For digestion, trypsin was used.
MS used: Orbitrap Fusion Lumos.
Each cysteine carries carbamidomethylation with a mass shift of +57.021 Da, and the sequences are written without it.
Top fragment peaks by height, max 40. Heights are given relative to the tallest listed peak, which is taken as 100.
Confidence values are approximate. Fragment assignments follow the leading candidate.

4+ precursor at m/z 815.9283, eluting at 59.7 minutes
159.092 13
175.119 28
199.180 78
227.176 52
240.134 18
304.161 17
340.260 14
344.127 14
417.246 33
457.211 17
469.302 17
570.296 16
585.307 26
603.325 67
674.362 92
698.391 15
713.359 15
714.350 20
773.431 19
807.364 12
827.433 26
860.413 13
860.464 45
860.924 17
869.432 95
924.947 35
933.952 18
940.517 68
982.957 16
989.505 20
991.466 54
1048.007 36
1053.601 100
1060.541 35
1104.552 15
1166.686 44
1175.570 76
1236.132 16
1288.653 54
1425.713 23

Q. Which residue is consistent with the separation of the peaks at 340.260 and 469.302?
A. Subtraction gives 129.042, which matches the residue mass of glutamate (E) (129.043).

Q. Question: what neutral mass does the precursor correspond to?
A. (m/z − 1.00728) × 4 = 3259.684 Da.

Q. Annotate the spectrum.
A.
m/z 175.119: y1
m/z 304.161: y2
m/z 417.246: y3
m/z 603.325: y4
m/z 674.362: y5
m/z 773.431: y6
m/z 860.464: y7
m/z 989.505: y8
m/z 1060.541: y9
m/z 1175.570: y10
m/z 1288.653: y11
m/z 1425.713: y12
m/z 713.359: y12^2
m/z 869.432: y15^2
m/z 933.952: y16^2
m/z 991.466: y17^2
m/z 1048.007: y18^2
m/z 1104.552: y19^2
m/z 227.176: b2
m/z 340.260: b3
m/z 469.302: b4
m/z 940.517: b8
m/z 1053.601: b9
m/z 1166.686: b10
m/z 860.924: y15-17^2
m/z 924.947: y16-18^2
m/z 982.957: y17-17^2
m/z 1236.132: b22-17^2
m/z 199.180: a2
m/z 344.127: internal PDM
m/z 457.211: internal PDML
m/z 570.296: internal PDMLL
m/z 159.092: immonium W

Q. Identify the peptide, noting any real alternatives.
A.
1. LLLEKPDMLLLDEPTNHLDAESVAWLER (prob. 99%)

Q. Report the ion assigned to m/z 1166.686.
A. m/z 1166.686 = b10; the first 10 residues (LLLEKPDMLL), charge 1+.

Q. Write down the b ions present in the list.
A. b2, b3, b4, b8, b9 and b10.